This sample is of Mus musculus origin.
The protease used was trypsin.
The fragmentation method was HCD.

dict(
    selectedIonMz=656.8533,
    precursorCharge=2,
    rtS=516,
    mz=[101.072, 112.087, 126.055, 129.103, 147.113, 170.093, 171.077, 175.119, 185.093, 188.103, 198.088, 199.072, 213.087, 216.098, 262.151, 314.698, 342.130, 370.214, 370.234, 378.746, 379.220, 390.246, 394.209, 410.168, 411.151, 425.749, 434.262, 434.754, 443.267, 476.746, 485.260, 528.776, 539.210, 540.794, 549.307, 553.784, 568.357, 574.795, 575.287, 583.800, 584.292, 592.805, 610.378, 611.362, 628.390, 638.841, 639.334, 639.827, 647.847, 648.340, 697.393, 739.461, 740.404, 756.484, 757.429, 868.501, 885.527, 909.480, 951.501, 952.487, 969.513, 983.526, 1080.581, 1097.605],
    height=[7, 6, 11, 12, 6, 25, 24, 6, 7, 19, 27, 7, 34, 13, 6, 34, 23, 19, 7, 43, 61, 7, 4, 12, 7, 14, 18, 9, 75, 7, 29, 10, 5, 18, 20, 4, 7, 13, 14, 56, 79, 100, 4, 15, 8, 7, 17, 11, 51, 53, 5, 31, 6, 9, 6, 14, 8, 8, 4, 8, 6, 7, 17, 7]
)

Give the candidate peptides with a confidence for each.
QSPDEPLRSRK
Assignment confidence: 99%

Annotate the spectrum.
[(101.072, "a1"), (112.087, "imm(R-NH3)"), (129.103, "y1-H2O"), (147.113, "y1"), (185.093, "SP internal"), (188.103, "a2"), (198.088, "b2-H2O"), (199.072, "b2-NH3"), (213.087, "PD internal"), (216.098, "b2"), (342.130, "PDE internal"), (370.234, "y6-NH3^2"), (378.746, "y6^2"), (390.246, "y3"), (410.168, "b4-H2O"), (411.151, "b4-NH3"), (434.262, "y7-H2O^2"), (434.754, "y7-NH3^2"), (443.267, "y7^2"), (539.210, "b5-H2O"), (540.794, "y9-NH3^2"), (549.307, "y9^2"), (574.795, "b10-H2O^2"), (575.287, "b10-NH3^2"), (583.800, "b10^2"), (610.378, "PLRSR internal"), (647.847, "p-H2O^2"), (648.340, "p-NH3^2"), (739.461, "y6-NH3"), (756.484, "y6"), (868.501, "y7-NH3"), (885.527, "y7"), (983.526, "y8-NH3"), (1080.581, "y9-NH3"), (1097.605, "y9")]

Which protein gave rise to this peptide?
TAR DNA-binding protein 43 (Tardbp, Q921F2), residues 182 to 192.

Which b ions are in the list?
b2 and b10.

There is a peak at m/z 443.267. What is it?
m/z 443.267 is y7^2: the last 7 residues (EPLRSRK), charge 2+.

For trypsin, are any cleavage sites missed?
Yes: after R8 and R10 (2 in all).